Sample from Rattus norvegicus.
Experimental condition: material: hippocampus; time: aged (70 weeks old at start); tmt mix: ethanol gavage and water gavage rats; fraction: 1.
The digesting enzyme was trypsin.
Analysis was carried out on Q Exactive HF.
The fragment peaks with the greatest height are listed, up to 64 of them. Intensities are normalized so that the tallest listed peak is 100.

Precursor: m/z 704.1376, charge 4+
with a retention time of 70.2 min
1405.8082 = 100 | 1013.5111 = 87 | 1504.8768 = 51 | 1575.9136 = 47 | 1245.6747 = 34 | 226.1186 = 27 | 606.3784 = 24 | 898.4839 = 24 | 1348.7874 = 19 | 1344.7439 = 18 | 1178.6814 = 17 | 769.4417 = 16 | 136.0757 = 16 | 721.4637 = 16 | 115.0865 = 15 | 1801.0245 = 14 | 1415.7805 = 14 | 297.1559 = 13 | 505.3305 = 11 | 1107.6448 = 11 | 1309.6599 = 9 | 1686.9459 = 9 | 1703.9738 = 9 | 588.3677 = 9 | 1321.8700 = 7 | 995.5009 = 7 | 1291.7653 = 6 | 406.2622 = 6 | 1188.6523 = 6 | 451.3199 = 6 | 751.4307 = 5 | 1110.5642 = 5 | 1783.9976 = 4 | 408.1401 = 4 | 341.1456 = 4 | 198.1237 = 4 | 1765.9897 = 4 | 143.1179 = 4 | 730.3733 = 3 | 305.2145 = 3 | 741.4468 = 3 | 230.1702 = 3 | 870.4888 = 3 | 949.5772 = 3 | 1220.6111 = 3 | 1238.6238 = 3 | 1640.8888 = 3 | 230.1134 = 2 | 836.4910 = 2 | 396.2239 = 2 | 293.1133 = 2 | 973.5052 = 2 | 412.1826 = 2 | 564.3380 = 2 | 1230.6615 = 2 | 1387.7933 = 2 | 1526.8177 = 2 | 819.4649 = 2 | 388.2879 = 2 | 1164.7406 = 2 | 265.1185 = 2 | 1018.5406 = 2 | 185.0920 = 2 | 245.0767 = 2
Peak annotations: 451.32 is y1 +K(tmtpro); 721.46 is y3 +NR; 836.49 is y4 +D; 949.58 is y5 +L; 1107.64 is y7 +SA; 1178.68 is y8 +A; 1291.77 is y9 +L; 1348.79 is y10 +G; 1405.81 is y11 +G; 1504.88 is y12 +V; 1575.91 is y13 +A; 1703.97 is y14 +Q; 1801.02 is y15 +P; 406.26 is b1 +(tmtpro)-T; 505.33 is b2 +V; 606.38 is b3 +T; 769.44 is b4 +Y; 898.48 is b5 +E; 1013.51 is b6 +D; 1110.56 is b7 +P; 1238.62 is b8 +Q; 1309.66 is b9 +A; 819.46 is y4-NH3; 1387.79 is y11-H2O; 1686.95 is y14-NH3; 1784.00 is y15-NH3; 588.37 is b3-H2O; 751.43 is b4-H2O; 995.50 is b6-H2O; 1220.61 is b8-H2O; 741.45 is a4; 870.49 is a5; 198.12 is int PQ-CO; 226.12 is int PQ; 230.11 is int ASA; 245.08 is int ED; 265.12 is int TY; 293.11 is int YE; 297.16 is int PQA; 341.15 is int DPQ; 396.22 is int PQAV; 408.14 is int YED; 412.18 is int DPQA; 136.08 is imm. Y; 305.21 is intact tag
Peptide call: (tmtpro)-TVTYEDPQAVGGLASALDNRK(tmtpro) - 99%
Mods: a TMTpro tag on the N-terminus and a TMTpro tag on K21 | Error: -0.1 ppm | Intensity explained: 83% | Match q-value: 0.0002 | Residues the ladder does not order: S15-A16, N19-R20